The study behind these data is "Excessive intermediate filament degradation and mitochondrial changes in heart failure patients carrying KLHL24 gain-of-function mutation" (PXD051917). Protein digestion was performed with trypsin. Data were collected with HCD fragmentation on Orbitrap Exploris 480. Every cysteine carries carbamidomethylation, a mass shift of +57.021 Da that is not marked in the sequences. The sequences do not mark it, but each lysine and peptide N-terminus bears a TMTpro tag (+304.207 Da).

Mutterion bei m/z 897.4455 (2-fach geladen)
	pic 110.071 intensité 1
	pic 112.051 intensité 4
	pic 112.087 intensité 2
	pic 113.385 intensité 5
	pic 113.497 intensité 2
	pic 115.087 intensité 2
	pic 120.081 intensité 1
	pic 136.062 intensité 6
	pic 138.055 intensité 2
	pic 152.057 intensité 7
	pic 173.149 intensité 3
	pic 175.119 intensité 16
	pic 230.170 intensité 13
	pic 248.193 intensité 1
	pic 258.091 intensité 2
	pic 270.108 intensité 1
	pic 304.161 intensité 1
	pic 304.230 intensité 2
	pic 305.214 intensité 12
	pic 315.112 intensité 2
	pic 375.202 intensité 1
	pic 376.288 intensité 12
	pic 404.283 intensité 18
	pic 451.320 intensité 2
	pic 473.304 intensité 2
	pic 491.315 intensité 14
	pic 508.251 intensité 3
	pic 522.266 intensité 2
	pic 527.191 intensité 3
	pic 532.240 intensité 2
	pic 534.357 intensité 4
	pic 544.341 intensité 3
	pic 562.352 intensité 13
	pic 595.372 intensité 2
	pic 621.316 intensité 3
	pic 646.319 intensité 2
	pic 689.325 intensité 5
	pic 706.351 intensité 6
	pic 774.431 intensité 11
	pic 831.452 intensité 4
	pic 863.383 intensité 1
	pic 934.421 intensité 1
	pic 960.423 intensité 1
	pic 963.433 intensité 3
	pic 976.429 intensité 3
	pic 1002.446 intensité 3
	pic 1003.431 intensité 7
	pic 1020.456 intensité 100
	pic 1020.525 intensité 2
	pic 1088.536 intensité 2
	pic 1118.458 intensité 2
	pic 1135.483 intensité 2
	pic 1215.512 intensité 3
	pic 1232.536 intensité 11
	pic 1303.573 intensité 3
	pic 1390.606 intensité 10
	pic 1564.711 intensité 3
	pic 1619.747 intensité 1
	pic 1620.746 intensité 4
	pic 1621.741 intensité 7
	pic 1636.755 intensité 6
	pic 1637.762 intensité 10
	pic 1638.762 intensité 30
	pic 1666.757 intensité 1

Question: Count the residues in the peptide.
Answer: Residue count: 14.

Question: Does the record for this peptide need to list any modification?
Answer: No modifications to list.

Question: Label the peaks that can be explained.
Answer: y1 +R 175.119; y2 +E 304.161; y4 +GF 508.251; y6 +PT 706.351; y8 +PC 963.433; y9 +G 1020.456; y10 +D 1135.483; y11 +P 1232.536; y12 +A 1303.573; y13 +S 1390.606; b1 +V 404.283; b2 +S 491.315; b3 +A 562.352; b5 +PD 774.431; b6 +G 831.452; b8 +PC 1088.536; y6-NH3 689.325; y9-H2O 1002.446; y9-NH3 1003.431; y10-NH3 1118.458; y11-NH3 1215.512; b2-H2O 473.304; b3-H2O 544.341; a1 376.288; a3 534.357; int(PC) 258.091; int(PDG) 270.108; int(GPC) 315.112; int(PDGPC) 527.191; int(PTGFE) 532.240; imm. R-NH3 112.087; imm. F 120.081; whole tag 305.214

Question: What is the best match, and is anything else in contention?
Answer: VSAPDGPCPTGFER
Confidence: 0.99
Lower-ranked matches: none